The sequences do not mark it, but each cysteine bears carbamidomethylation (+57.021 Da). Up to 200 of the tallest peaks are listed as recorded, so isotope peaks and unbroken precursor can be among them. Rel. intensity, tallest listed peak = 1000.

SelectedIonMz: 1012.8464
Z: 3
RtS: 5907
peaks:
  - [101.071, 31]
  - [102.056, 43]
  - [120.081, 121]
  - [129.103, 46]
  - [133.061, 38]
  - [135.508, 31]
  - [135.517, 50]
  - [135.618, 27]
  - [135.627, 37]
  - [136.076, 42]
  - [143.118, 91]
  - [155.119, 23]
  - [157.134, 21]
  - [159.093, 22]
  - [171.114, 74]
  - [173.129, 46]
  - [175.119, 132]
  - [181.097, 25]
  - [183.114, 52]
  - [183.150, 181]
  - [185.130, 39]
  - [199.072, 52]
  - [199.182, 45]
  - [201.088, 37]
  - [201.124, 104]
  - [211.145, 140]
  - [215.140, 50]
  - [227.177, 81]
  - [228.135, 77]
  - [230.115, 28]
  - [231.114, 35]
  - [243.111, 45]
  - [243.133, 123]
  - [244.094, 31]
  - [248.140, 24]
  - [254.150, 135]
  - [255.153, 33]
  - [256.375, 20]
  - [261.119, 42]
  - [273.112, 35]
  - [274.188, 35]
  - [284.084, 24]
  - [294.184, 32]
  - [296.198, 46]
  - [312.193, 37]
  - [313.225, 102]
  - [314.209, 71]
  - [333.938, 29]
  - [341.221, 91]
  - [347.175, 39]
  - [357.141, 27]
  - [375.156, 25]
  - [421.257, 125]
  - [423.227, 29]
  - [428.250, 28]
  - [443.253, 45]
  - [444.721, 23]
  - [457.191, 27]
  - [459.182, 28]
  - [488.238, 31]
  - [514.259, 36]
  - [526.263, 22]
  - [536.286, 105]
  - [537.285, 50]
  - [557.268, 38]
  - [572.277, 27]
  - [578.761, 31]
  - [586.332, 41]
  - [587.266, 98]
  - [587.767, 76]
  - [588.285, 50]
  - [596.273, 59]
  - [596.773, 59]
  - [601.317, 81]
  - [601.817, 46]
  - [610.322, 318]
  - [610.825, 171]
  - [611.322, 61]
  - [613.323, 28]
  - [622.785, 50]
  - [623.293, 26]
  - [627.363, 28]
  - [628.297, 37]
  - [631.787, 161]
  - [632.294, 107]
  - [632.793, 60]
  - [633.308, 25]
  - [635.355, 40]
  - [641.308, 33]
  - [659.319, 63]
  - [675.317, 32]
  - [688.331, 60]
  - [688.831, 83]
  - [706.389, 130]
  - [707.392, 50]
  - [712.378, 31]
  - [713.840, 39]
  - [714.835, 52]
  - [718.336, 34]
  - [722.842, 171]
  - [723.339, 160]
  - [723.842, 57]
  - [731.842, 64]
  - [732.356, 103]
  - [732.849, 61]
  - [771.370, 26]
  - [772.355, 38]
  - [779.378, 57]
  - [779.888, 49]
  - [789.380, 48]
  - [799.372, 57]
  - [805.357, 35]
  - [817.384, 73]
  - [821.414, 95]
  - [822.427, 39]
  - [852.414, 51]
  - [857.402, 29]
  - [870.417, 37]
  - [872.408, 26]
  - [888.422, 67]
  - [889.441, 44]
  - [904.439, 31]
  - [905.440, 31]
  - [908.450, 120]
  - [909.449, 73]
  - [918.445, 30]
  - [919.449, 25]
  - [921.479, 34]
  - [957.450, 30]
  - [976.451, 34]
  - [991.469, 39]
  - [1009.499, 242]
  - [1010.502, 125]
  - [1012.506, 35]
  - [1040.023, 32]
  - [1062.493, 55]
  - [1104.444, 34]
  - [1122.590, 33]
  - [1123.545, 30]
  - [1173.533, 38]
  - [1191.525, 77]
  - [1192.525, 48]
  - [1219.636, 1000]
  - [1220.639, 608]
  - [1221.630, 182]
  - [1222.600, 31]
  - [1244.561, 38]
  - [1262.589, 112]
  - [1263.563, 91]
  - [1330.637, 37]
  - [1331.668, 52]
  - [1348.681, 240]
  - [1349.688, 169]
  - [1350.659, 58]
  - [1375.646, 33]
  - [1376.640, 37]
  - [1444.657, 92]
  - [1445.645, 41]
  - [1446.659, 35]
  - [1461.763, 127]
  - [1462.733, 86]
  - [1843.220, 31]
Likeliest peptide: AVGISCAGTASSEAISLLEPLTSDAVDFVR
Confidence in the match: 0.99
Modified residues: only the fixed ones
Formula: C130H214N34O47S
Theoretical neutral mass: 3035.5121 Da
Precursor error: +1.7 ppm
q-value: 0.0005
Protein: 26S proteasome non-ATPase regulatory subunit 1 homolog (AXG93_2458s1040, A0A176VH78)
Location: 762-791
Cleavage: one end was not made by the enzyme
Matched peaks:
102.056  immonium E
120.081  immonium F
143.118  a(2)
157.134  AI-CO internal
171.114  b(2)
173.129  IS-CO internal
175.119  y(1)
183.114  IS-H2O internal
183.150  PL-CO internal
185.130  AI internal
199.182  LL-CO internal
201.088  EA internal
201.124  IS internal
211.145  PL internal
215.140  LT internal
227.177  LL internal
228.135  b(3)
230.115  AGT internal
243.133  LE internal
274.188  y(2)
294.184  PLT-H2O internal
296.198  ISL-H2O internal
312.193  PLT internal
313.225  a(4)
314.209  ISL internal
341.221  b(4)
421.257  y(3)
428.250  b(5)
443.253  SLLE internal
536.286  y(4)
537.285  y(4) isotope
588.285  b(6)
601.317  y(11)-H2O++
601.817  y(11)-H2O++ isotope
610.322  y(11)++
610.825  y(11)++ isotope
611.322  y(11)++ 2nd isotope
635.355  y(5)
641.308  b(7)-H2O
659.319  b(7)
706.389  y(6)
707.392  y(6) isotope
799.372  b(9)-H2O
817.384  b(9)
821.414  y(7)
870.417  b(10)-H2O
888.422  b(10)
908.450  y(8)
909.449  y(8) isotope
957.450  b(11)-H2O
1009.499  y(9)
1010.502  y(9) isotope
1062.493  b(12)
1122.590  y(10)
1173.533  b(13)-H2O
1191.525  b(13)
1192.525  b(13) isotope
1219.636  y(11)
1220.639  y(11) isotope
1244.561  b(14)-H2O
1331.668  y(12)-NH3
1348.681  y(12)
1349.688  y(12) isotope
1375.646  b(15)
1376.640  b(15) isotope
1461.763  y(13)

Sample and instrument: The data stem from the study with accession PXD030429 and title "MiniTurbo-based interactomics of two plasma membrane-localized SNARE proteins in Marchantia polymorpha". The sample comes from Marchantia polymorpha. The digestion used trypsin. Setup: Q Exactive, HCD.